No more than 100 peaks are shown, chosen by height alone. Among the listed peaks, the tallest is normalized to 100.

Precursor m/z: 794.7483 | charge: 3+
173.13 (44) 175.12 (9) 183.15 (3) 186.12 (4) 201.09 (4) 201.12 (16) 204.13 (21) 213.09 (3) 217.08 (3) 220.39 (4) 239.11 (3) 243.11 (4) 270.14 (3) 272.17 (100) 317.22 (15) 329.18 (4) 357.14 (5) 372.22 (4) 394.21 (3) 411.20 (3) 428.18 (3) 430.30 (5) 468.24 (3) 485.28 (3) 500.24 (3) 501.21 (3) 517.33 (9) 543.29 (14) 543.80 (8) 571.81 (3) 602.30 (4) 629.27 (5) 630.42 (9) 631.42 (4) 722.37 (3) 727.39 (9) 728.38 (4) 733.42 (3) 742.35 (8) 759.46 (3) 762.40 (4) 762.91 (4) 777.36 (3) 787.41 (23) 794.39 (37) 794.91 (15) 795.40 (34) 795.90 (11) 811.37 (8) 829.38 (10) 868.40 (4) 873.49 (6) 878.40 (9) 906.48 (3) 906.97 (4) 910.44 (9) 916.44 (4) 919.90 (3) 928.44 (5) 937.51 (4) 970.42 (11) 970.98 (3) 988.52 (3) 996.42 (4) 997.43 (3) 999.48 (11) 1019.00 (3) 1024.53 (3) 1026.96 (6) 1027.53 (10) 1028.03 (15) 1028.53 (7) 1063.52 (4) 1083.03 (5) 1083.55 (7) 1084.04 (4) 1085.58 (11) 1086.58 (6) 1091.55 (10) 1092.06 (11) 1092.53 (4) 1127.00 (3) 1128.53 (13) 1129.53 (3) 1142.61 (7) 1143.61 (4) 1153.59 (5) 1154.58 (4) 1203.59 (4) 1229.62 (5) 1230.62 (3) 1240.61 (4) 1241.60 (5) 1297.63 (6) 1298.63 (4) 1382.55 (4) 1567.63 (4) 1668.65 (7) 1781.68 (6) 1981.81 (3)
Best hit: SLQNQRPLSESGPDNELSILGK - almost certain
Mods: none | Elemental formula: C100H168N30O37 | Precursor error: +1.8 ppm | Explained intensity: 40% | Cleavages seen: 17 of 21 | Species: Homo sapiens | Precursor neutral mass: 2381.223 Da | Residues the ladder does not order: S1-L2, N4-Q5, P7-L8, G21-K22
Peak identities:
173.13	a2
204.13	y2
201.12	b2
317.22	y3
1028.03	y19^2 iso1
543.29	y10^2
1085.58	y10
1092.06	y20^2 iso1
1027.53	y19^2
1091.55	y20^2
517.33	y5
630.42	y6
727.39	b6
543.80	y10^2 iso1
1028.53	y19^2 iso2
1142.61	y11
1297.63	b12
1086.58	y10 iso1
873.49	y8
1229.62	y12
1241.60	b11 iso1
1083.03	y20-17^2
430.30	y4
357.14	int. SGPD
1153.59	b10
186.12	y2-18
329.18	b3
868.40	b16-17^2
1240.61	b11
1143.61	y11 iso1
937.51	b8
1154.58	b10 iso1
1298.63	b12 iso1
1024.53	b9
571.81	y11^2
1019.00	y19-17^2
1230.62	y12 iso1
988.52	y9
759.46	y7
906.48	y17^2

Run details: The sample derives from Homo sapiens. Conditions of this sample: strain: HEK293; material: cell lysate; extract: GFP-Trap affinity pull-down. Proteolysis: trypsin. The spectra come from Q Exactive HF-X, and fragmentation was by HCD.